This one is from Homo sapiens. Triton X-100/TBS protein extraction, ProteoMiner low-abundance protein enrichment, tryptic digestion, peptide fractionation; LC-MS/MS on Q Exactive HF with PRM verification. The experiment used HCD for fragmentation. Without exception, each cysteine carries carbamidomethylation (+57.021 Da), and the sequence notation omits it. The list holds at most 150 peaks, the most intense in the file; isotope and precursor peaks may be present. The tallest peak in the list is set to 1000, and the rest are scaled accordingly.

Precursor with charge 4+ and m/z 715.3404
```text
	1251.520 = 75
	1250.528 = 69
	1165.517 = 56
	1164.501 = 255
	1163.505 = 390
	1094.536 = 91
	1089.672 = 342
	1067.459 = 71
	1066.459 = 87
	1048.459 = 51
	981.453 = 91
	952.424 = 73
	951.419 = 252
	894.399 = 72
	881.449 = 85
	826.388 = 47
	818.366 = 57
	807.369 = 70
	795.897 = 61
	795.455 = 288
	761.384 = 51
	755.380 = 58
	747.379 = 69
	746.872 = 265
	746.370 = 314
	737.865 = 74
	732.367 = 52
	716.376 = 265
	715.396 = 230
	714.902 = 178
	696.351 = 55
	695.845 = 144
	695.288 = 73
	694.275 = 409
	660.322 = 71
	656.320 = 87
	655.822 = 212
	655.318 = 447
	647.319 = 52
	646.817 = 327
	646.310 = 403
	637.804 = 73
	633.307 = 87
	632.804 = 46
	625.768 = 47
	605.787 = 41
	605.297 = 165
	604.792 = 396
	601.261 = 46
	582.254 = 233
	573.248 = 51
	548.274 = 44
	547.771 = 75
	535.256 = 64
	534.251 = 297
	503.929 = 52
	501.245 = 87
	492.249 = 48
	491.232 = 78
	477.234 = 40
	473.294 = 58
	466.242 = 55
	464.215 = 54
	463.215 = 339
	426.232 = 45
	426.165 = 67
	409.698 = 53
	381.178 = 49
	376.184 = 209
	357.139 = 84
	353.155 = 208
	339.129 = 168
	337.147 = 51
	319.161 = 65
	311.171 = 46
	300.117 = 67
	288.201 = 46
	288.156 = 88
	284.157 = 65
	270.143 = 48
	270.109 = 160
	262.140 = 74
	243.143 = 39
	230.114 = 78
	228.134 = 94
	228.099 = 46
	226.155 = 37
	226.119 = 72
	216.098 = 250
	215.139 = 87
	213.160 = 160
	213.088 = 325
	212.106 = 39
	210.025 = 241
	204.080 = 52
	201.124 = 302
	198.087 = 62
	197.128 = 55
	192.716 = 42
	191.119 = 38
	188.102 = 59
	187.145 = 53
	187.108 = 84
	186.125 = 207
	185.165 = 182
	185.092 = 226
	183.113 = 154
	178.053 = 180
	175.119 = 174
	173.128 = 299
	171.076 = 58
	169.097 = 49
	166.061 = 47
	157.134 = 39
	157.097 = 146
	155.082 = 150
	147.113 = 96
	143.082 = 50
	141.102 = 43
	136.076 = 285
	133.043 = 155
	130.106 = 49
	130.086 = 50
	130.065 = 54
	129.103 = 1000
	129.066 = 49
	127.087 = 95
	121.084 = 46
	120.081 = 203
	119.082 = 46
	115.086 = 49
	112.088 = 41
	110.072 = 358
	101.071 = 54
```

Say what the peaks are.
110.072  imm(H)
133.043  imm(C(cam))
136.076  imm(Y)
157.097  internal-SP-CO
169.097  internal-VS-H2O
173.128  internal-TV-CO
183.113  internal-TV-H2O
185.092  internal-SP
186.125  internal-GK
187.108  internal-VS
188.102  a2
198.087  b2-H2O
201.124  internal-TV
213.088  internal-PD
216.098  b2
228.134  internal-LN
243.143  internal-GGK
262.140  y2
270.109  internal-PDG
270.143  internal-TVS-H2O
288.156  internal-TVS
300.117  internal-SPD
319.161  y3
339.129  y7-NH3++
353.155  b3
357.139  internal-SPDG
376.184  y4
409.698  b8++
463.215  y5
464.215  y5 isotope
466.242  b4
491.232  b9++
492.249  internal-YLNT
534.251  y6
535.256  y6 isotope
547.771  b10++
548.274  b10++ isotope
573.248  y12-H2O++
582.254  y12++
604.792  b11++
605.297  b11++ isotope
625.768  y13++
646.310  b12-H2O++
646.817  b12-H2O++ isotope
647.319  b12-H2O++ 2nd isotope
655.318  b12++
655.822  b12++ isotope
656.320  b12++ 2nd isotope
660.322  b6
694.275  y7
695.845  b13-H2O++
696.351  b13-H2O++ isotope
746.370  b14-H2O++
746.872  b14-H2O++ isotope
747.379  b14-H2O++ 2nd isotope
755.380  b14++
795.897  b15-H2O++
807.369  y8
894.399  y9
951.419  y10
952.424  y10 isotope
981.453  b9
1066.459  y11
1067.459  y11 isotope
1094.536  b10
1163.505  y12
1164.501  y12 isotope
1250.528  y13

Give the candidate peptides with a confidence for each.
* TNHIGHTGYLNTVTVSPDGSLCASGGKD	0.99

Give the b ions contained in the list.
b2, b3, b4, b6, b8, b9, b10, b11, b12 and b14.

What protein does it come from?
Small ribosomal subunit protein RACK1 (RACK1, P63244), residues 186 to 213.

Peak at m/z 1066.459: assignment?
The signal at m/z 1066.459 corresponds to y11, namely the last 11 residues (DGSLCASGGKD), charge 1+.

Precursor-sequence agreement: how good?
Using the theoretical m/z of 715.3398, one obtains an error of +0.8 ppm.